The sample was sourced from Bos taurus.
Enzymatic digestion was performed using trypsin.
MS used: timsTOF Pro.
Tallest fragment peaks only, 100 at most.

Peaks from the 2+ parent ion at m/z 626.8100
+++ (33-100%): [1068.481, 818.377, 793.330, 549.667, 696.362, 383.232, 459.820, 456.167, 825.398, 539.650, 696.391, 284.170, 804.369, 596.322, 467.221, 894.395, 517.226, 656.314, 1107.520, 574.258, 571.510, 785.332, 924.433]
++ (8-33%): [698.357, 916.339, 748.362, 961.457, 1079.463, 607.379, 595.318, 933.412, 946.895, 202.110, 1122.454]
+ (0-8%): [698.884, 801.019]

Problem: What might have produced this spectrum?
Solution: ALENETPDVHK (0.99)

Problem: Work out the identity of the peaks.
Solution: 284.170: y2 | 383.232: y3 | 595.318: y5 | 696.362: y6 | 825.398: y7 | 1068.481: y9

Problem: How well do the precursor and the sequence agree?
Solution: Using the theoretical m/z of 626.8120, one obtains an error of -3.3 ppm.

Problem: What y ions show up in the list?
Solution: y2, y3, y5, y6, y7 and y9.